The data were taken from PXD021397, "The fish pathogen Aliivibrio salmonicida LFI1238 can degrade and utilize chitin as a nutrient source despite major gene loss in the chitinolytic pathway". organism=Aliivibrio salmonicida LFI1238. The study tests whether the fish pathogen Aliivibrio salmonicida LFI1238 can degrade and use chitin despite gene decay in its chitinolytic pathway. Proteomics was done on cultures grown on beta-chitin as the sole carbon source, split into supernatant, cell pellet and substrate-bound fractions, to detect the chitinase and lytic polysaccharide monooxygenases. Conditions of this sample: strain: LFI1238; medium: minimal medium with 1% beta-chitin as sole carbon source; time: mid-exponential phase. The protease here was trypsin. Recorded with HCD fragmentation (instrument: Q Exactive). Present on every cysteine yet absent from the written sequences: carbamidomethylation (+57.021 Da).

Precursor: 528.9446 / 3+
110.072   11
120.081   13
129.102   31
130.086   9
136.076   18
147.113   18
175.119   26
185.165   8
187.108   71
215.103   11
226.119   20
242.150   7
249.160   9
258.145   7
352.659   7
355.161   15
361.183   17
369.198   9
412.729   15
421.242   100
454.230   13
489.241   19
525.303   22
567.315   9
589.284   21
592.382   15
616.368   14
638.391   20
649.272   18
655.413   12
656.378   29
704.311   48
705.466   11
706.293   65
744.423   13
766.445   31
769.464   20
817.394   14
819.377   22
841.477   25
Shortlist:
  KPGLELQIGCQGER, probability 0.99
Formula: C66H113N21O22S
Calculated mass: 1583.8090 Da
Error: +1.9 ppm
Share of listed intensity explained: 28%
Bonds covered: 8 of 13
Protein's organism: Aliivibrio salmonicida
Peak assignments: 175.119 -> y1 | 361.183 -> y3 | 489.241 -> y4 | 525.303 -> b5 | 638.391 -> b6 | 649.272 -> y5 | 706.293 -> y6 | 766.445 -> b7 | 819.377 -> y7